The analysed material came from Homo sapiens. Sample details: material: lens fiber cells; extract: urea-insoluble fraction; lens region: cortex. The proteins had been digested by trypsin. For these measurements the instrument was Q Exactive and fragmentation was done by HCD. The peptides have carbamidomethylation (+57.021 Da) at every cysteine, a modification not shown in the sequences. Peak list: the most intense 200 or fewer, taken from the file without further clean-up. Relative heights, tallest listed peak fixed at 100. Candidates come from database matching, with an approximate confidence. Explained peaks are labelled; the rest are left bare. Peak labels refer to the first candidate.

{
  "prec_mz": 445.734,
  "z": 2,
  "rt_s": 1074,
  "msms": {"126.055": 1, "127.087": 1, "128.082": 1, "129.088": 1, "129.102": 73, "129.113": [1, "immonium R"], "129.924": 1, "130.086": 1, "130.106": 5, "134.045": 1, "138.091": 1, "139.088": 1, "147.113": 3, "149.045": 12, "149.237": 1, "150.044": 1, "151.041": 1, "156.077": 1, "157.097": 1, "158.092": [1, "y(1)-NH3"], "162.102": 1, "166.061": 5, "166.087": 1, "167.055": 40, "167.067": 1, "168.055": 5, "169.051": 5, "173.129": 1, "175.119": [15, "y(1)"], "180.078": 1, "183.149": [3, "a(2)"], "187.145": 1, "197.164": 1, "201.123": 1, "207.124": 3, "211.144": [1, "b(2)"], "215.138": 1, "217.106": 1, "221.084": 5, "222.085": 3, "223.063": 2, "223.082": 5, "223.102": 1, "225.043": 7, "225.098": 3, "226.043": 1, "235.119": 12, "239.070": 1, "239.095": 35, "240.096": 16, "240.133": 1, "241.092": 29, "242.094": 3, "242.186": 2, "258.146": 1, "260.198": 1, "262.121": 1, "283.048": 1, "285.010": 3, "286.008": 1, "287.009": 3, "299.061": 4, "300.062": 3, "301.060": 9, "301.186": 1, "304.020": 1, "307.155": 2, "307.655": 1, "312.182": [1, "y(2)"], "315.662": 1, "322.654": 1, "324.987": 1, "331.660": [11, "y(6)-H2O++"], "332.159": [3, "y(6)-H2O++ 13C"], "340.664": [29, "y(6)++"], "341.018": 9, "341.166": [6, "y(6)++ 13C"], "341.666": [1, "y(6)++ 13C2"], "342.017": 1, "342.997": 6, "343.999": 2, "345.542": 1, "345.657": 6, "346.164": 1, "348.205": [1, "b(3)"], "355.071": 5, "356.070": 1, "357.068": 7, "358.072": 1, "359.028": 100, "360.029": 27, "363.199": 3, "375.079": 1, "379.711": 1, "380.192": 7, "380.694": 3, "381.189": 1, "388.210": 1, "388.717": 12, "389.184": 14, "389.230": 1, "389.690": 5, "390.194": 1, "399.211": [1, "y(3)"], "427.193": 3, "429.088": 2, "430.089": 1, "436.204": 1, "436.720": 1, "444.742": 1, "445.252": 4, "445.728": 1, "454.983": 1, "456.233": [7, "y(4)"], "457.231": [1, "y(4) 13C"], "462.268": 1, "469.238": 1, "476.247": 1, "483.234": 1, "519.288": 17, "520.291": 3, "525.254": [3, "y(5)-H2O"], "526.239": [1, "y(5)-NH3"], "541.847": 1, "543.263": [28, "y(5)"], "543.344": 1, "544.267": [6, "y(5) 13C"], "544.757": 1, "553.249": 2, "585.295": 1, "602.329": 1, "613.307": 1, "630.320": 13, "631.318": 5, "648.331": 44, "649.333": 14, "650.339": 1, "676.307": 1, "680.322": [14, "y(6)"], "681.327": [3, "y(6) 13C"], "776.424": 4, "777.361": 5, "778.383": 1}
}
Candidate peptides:
1. IPHSGSHR 99%
PTMs: none
Formula: C37H59N15O11
Matched intensity: 17%
Backbone bonds with an ion: 6 of 7
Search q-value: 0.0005
From protein: Gamma-crystallin D (CRYGD, P07320)
Taxon: Homo sapiens
Neutral mass: 889.453 Da
Specificity: one end was not made by the enzyme
Order not shown by the fragments: I1-P2